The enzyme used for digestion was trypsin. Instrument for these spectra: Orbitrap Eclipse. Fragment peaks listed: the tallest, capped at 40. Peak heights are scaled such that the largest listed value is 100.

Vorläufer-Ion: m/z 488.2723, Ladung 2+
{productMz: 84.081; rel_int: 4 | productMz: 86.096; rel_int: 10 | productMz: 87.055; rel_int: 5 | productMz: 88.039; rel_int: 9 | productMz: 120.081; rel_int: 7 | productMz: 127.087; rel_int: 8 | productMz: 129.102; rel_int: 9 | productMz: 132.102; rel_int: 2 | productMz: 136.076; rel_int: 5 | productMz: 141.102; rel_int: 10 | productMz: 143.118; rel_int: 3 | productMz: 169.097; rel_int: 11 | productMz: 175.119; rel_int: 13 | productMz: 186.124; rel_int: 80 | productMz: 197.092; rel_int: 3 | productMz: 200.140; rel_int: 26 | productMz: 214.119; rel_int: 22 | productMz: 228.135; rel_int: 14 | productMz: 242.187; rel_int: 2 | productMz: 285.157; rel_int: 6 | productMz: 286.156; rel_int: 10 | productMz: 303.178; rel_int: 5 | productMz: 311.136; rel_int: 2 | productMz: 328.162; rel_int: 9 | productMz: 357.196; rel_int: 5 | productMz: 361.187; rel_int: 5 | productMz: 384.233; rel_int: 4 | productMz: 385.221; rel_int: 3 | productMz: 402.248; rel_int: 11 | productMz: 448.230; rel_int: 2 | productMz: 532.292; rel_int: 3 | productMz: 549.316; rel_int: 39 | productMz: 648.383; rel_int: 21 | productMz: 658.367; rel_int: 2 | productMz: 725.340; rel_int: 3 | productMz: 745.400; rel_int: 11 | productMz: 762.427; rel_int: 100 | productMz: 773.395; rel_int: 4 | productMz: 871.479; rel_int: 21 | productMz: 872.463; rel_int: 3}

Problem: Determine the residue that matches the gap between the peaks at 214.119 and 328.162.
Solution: The difference is 114.043, which corresponds to asparagine (N), residue mass 114.043.

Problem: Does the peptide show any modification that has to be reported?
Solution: Negative.

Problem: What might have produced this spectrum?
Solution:
#1 NVNVFVQR (secure, 99%)

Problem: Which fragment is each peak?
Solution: 87.055 = a1, 120.081 = Imm-F, 175.119 = y1, 186.124 = a2, 197.092 = b2-NH3, 200.140 = internal VQ-CO, 214.119 = b2, 228.135 = internal VQ, 303.178 = y2, 311.136 = b3-NH3, 328.162 = b3, 361.187 = internal NVF, 384.233 = y3-H2O, 385.221 = y3-NH3, 402.248 = y3, 532.292 = y4-NH3, 549.316 = y4, 648.383 = y5, 745.400 = y6-NH3, 762.427 = y6

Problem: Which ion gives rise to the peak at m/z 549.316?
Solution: The ion observed at m/z 549.316 is y4. It represents the last 4 residues (FVQR), charge 1+.

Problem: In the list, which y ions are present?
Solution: y1, y2, y3, y4, y5 and y6.